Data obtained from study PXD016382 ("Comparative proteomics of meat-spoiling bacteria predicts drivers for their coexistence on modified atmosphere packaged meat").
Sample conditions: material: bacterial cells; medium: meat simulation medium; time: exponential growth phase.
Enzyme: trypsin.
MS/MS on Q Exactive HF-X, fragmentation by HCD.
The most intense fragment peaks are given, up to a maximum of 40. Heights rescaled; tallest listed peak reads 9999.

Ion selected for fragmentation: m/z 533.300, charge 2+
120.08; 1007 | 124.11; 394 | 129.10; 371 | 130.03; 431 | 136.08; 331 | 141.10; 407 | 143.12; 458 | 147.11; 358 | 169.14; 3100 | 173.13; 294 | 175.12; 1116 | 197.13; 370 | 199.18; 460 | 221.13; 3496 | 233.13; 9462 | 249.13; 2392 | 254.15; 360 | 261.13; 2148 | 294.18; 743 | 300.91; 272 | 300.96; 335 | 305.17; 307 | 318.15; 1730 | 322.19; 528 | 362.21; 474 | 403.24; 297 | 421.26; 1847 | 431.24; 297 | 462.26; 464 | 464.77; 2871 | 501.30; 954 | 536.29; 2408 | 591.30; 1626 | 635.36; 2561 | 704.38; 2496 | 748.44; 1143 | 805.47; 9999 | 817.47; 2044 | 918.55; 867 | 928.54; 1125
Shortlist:
#1 M(ox)IGLVDVFR: 0.99
Modified residues: oxidation on M1
Formula: C48H80N12O13S
Intensity explained: 60%
Bonds covered: 8 of 8
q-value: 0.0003
Protein: Heat-inducible transcription repressor HrcA (hrcA, A0AAW9K404)
Position in protein: 321-329
Neutral mass: 1064.585 Da
Residues whose order the peaks leave open: none
Fragment matches: y1 = 175.12, y2 = 322.19, y3 = 421.26, y4 = 536.29, y5 = 635.36, y6 = 748.44, y7 = 805.47, y8 = 918.55, b2 = 261.13, b3 = 318.15, b4 = 431.24, y2-NH3 = 305.17, b2-CH4SO = 197.13, b3-CH4SO = 254.15, a2 = 233.13, a4 = 403.24, precursor-CH4SO^2+ = 501.30, immonium F = 120.08